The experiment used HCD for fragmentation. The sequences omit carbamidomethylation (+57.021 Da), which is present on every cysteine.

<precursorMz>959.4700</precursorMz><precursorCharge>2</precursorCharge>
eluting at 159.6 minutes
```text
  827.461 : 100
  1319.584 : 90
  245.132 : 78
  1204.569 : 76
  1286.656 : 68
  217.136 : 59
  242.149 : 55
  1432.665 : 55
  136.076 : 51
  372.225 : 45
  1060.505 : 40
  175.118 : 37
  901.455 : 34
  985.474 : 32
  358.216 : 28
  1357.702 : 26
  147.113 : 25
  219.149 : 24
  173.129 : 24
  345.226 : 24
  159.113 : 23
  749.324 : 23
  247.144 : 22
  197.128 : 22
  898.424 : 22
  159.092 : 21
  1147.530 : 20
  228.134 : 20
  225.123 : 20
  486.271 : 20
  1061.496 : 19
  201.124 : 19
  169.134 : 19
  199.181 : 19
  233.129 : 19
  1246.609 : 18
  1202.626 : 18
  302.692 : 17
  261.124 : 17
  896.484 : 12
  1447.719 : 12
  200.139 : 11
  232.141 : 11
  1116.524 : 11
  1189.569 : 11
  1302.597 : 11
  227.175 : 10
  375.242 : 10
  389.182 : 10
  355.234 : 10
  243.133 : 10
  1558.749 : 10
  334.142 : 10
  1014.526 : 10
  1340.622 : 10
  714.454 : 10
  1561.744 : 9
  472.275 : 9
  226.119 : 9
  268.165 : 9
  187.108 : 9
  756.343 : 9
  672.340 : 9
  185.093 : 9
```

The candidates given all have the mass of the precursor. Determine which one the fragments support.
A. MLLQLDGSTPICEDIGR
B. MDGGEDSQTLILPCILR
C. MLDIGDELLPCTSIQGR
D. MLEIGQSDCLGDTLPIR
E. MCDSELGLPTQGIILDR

A fits best.

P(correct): 99%
Peak annotations:
1319.584 → y12
245.132 → b2
1204.569 → y11
217.136 → a2
1432.665 → y13
1060.505 → y9
175.118 → y1
358.216 → b3
345.226 → y3
749.324 → y6
1147.530 → y10
486.271 → b4
232.141 → y2
355.234 → int(LLQ)